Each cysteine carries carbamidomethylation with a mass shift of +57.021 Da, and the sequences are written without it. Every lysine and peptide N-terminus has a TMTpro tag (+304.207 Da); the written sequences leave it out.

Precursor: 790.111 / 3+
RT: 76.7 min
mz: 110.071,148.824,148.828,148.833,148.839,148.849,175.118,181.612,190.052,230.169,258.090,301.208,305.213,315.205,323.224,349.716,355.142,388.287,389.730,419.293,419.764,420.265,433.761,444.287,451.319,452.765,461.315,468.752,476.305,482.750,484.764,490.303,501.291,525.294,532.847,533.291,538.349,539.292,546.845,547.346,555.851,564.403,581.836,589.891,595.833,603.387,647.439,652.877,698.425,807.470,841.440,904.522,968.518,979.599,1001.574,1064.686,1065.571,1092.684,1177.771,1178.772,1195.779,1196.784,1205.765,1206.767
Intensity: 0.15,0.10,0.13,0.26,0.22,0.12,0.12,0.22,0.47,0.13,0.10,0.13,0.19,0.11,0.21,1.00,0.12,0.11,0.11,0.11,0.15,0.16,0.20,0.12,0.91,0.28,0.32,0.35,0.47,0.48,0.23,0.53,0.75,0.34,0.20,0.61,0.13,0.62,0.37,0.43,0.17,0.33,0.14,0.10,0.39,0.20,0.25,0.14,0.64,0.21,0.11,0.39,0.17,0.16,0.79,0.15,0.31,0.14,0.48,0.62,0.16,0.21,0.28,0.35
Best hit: RPAS(+79.97)PALLLPPCM(+15.99)LK
Estimated probability: 99%
Mods: phosphorylation on S4 and oxidation on M13 | Molecular formula: C91[13C]14H181N22[15N]4O28PS2 | Calculated monoisotopic mass: 2367.3069 Da | Explained intensity: 64% | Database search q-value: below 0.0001 | Protein match: Transcription factor IIIB 50 kDa subunit (BRF2, Q9HAW0) | Location: 350-364 | Precursor neutral mass: 2367.311 Da
Matched peaks: 349.716 b4-H3PO4 2+, 451.319 y1, 1001.574 y6-CH4SO, 501.291 y6-CH4SO 2+, 698.425 b4-H3PO4, 539.292 b7 2+, 533.291 y6 2+, 490.303 b7-H3PO4 2+, 482.750 b6 2+, 547.346 b8-H3PO4 2+ M+1, 904.522 y5-CH4SO, 595.833 b8 2+, 546.845 b8-H3PO4 2+, 1206.767 b9-H3PO4 M+1, 564.403 y2, 461.315 b1, 1065.571 y6, 452.765 y5-CH4SO 2+, 1205.765 b9-H3PO4, 647.439 y3-CH4SO, 484.764 y5 2+, 807.470 y4-CH4SO, 433.761 b6-H3PO4 2+, 603.387 b9-H3PO4 2+, 305.213 whole tag, 968.518 y5, 979.599 b7-H3PO4, 1092.684 b8-H3PO4, 355.142 internal PPC, 315.205 b3 2+, 258.090 internal PC

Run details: The material is from Homo sapiens. The sample: strain: RPE1; material: cells; tmt mix: wild type and Cdh1 mutant, barasertib and untreated. Cleaved with trypsin. Fragmentation: HCD; instrument: Orbitrap Eclipse.